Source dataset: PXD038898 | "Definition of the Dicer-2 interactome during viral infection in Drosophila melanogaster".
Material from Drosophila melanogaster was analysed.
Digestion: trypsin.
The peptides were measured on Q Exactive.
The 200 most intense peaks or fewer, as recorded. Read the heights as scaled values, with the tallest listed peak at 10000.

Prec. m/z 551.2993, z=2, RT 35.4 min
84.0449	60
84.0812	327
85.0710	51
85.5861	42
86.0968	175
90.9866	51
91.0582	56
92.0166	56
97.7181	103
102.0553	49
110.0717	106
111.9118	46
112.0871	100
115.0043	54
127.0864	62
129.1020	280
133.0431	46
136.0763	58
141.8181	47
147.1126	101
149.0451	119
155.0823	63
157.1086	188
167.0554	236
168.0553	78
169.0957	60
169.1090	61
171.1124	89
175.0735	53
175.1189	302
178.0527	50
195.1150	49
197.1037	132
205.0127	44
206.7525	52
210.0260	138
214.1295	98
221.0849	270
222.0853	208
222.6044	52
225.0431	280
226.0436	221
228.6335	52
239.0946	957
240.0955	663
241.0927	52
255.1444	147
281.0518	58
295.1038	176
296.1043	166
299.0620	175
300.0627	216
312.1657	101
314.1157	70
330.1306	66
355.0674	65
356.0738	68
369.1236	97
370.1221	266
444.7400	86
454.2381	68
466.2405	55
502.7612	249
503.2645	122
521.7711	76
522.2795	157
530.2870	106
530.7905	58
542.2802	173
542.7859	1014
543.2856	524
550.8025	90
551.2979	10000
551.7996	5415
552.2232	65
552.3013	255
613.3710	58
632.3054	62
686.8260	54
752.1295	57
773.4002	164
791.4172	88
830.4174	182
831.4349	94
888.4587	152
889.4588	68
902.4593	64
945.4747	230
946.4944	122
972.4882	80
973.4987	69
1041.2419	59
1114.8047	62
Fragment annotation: 112.0871 -> immonium R-NH3 | 157.1086 -> y(1)-H2O+ | 175.1189 -> y(1)+ | 197.1037 -> b(2)-NH3+ | 214.1295 -> b(2)+ | 255.1444 -> y(2)-NH3+ | 312.1657 -> y(3)-NH3+ | 444.7400 -> y(10)++ | 466.2405 -> y(5)-NH3+ | 503.2645 -> int(PPGGPP) | 522.2795 -> b(6)+ | 542.7859 -> parent-NH3++ | 543.2856 -> parent-NH3++ iso1 | 551.2979 -> parent++ | 551.7996 -> parent++ iso1 | 552.3013 -> parent++ iso2 | 773.4002 -> b(9)+ | 791.4172 -> y(9)+ | 830.4174 -> b(10)+ | 888.4587 -> y(10)+ | 889.4588 -> y(10)+ iso1 | 945.4747 -> y(11)+
Possible identities:
* RGPPGGPPGGPR (confident, 99%)
Mods: none
Error: +0.1 ppm
Bonds covered: 7 of 11
Protein match: Y-box protein (yps, O46173)
Taxon: Drosophila melanogaster